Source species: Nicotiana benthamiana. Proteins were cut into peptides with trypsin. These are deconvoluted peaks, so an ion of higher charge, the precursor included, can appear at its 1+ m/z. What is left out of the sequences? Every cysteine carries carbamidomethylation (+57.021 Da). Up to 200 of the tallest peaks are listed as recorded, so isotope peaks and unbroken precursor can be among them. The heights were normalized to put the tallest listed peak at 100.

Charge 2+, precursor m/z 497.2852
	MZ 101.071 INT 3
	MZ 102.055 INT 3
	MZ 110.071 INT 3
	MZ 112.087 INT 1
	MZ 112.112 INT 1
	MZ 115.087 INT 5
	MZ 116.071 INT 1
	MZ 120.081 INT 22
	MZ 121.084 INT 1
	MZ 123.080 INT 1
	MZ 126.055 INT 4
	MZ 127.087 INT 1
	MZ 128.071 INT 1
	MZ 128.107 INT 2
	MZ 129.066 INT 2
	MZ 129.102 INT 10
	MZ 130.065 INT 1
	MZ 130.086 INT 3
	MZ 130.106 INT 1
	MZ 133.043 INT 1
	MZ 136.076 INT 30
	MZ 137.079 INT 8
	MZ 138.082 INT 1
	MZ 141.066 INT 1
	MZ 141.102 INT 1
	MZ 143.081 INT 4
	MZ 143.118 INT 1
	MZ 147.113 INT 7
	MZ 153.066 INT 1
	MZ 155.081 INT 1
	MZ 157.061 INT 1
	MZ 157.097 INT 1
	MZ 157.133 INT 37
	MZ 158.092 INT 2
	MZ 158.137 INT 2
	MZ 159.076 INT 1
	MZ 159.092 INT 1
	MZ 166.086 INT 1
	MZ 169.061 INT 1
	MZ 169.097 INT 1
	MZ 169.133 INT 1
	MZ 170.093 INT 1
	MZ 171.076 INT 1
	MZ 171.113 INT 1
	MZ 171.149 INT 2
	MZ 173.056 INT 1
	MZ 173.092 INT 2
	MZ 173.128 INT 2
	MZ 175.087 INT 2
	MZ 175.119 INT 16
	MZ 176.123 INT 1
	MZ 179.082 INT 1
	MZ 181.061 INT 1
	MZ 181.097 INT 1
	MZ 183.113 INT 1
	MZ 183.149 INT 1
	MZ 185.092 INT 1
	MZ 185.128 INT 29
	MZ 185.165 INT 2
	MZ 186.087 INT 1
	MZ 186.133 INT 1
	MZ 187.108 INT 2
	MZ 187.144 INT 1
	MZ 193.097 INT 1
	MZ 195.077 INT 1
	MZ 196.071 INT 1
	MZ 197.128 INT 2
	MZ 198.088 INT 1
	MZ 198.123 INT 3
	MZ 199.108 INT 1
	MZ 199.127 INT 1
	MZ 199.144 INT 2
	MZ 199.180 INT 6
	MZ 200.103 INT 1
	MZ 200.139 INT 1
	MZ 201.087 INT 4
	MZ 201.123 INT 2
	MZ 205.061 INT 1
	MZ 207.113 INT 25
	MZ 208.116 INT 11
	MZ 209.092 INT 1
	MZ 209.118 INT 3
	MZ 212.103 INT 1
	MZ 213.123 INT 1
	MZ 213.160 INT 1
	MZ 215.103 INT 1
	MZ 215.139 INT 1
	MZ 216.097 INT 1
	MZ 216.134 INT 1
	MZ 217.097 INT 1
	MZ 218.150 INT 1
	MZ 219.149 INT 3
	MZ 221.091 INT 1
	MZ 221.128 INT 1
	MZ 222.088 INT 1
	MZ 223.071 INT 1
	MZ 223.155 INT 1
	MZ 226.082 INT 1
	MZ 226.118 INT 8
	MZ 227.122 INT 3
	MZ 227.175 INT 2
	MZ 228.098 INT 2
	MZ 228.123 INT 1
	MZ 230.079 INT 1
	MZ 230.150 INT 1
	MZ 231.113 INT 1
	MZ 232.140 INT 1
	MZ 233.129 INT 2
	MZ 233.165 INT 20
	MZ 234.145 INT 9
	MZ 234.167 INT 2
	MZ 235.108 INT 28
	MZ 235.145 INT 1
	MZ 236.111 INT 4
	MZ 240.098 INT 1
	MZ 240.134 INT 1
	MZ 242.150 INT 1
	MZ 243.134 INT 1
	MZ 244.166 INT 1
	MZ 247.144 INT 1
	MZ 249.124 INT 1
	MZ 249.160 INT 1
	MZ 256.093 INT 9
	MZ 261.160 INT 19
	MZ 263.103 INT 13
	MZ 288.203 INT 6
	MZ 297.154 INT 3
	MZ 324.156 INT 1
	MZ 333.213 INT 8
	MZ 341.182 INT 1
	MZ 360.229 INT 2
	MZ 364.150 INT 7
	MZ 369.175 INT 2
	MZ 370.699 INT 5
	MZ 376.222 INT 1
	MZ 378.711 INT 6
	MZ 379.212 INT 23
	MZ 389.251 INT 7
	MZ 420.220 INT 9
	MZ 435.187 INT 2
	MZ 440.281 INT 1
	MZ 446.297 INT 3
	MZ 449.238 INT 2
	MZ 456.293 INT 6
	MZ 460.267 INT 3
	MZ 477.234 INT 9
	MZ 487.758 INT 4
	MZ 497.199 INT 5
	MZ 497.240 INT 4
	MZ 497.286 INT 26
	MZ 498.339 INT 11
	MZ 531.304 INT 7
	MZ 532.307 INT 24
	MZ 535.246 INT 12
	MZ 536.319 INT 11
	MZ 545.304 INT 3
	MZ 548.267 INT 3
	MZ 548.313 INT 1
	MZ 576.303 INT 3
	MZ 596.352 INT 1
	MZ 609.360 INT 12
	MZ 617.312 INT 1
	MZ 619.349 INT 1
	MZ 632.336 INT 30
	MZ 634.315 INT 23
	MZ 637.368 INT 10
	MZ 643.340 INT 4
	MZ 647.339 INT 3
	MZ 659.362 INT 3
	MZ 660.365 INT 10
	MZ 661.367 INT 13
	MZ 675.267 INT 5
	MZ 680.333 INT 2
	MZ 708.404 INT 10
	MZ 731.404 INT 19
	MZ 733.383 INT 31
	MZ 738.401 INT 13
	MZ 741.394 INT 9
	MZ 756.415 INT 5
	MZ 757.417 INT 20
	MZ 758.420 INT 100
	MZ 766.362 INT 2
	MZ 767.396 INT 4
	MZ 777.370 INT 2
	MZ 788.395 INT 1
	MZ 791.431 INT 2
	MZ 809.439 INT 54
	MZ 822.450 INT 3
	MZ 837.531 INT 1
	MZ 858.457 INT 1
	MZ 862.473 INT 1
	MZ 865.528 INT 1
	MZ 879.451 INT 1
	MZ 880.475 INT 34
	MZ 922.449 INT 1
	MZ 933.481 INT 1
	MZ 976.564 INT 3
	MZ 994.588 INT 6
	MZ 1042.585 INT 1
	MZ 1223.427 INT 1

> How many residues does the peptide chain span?
Residues: 9.

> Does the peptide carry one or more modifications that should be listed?
Negative.

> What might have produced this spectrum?
LAAEYLVSK (near certain)

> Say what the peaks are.
y7 at 809.439 | a2 at 157.133 | y8 at 880.475 | immonium Y at 136.076 | b2 at 185.128 | precursor²⁺ at 497.286 | y6 at 738.401 | y5 at 609.360 | y1-H2O at 129.102 | y2 at 234.145 | int AEYL at 477.234 | immonium Y+i at 137.079 | y3 at 333.213 | y1 at 147.113 | int AEY at 364.150 | b6-H2O at 643.340 | b5 at 548.267 | y4 at 446.297 | y1-NH3 at 130.086 | immonium E at 102.055 | a2+i at 158.137 | int AAEY at 435.187 | y7-H2O at 791.431 | b2+i at 186.133 | int YLV at 376.222 | y4-NH3²⁺ at 215.139 | y2-H2O at 216.134 | y2+i at 235.145 | y1-H2O+i at 130.106 | immonium Y+2i at 138.082 | y8-H2O at 862.473